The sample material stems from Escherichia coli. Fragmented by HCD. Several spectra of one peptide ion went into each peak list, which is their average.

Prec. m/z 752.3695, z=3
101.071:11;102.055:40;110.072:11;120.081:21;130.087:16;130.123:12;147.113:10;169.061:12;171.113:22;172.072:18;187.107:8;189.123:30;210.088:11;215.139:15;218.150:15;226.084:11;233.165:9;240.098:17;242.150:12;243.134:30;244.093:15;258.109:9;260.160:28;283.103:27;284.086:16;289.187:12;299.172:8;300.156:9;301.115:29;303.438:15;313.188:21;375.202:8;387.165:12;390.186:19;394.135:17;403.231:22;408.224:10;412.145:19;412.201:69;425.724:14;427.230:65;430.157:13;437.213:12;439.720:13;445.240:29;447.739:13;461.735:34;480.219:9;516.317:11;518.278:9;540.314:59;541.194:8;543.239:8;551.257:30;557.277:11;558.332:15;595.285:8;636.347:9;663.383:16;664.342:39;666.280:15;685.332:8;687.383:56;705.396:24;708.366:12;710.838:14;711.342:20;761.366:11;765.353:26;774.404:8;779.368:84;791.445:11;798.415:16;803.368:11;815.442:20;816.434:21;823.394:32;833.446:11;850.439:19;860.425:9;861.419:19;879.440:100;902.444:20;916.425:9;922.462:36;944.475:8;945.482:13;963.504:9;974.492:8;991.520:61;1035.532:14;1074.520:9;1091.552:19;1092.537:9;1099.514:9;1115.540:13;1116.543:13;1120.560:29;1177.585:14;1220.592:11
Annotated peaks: 147.11 [y1], 218.15 [y2], 289.19 [y3], 403.23 [y4], 516.32 [y5], 663.38 [y6], 791.45 [y7], 1091.55 [y10], 171.11 [b2], 300.16 [b3], 437.21 [b4], 551.26 [b5], 664.34 [b6], 779.37 [b7], 390.19 [b7++], 439.72 [b8++], 991.52 [b9], 130.09 [y1-NH3], 1074.52 [y10-NH3], 761.37 [b7-H2O], 860.43 [b8-H2O], 861.42 [b8-NH3], 974.49 [b9-NH3], 636.35 [a6], 283.10 [int GNE-H2O], 299.17 [int INA], 301.12 [int GNE], 375.20 [int FIN], 480.22 [int HNID], 101.07 [Imm-Q], 102.06 [Imm-E], 110.07 [Imm-H], 120.08 [Imm-F], 1092.54 [y10 iso1]
Top hit: LGEHNIDVLE[Carboxy]GNEQFINAAK - 85%; else LGEHNIDVLEGNE[Carboxy]QFINAAK - 15%
The site of the modification is ambiguous.
PTMs: carboxylation on E10
Intensity explained: 33%
Cleavages seen: 16 of 19
Order taken from the database: L1-G2, G11-E13